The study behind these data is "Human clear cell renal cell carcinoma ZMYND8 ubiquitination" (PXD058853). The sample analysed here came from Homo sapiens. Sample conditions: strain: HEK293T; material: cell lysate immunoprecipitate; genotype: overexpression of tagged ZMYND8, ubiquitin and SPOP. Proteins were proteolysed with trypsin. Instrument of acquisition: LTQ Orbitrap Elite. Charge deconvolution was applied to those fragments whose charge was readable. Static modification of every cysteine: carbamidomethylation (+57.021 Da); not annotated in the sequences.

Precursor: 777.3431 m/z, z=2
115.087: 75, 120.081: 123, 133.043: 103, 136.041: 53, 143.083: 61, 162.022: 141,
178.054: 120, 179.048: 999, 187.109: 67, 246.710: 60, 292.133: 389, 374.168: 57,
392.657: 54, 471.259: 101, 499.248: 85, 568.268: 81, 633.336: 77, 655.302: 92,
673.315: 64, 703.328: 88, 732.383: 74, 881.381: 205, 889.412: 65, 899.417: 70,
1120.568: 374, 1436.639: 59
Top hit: AAEGGLSSPEFSELC
ID confidence: very likely
Not ruled out: nothing close
Intensity explained: 68%
Protein match: Protein FAM98B (FAM98B, Q52LJ0)
Position in protein: 38-52
Precursor neutral mass: 1552.672 Da
Peptide ends: one end was not made by the enzyme
Order not fixed by the main ion series: E3-L6, P9-E10, F11-E13
Interpreted peaks:
a2: 115.087
F immonium: 120.081
C(cam) immonium: 133.043
b2: 143.083
y1: 179.048
y2: 292.133
a6: 471.259
b6: 499.248
b7-H2O: 568.268
b8-H2O: 655.302
b8: 673.315
int. PEFSEL: 703.328
y7: 881.381
b10: 899.417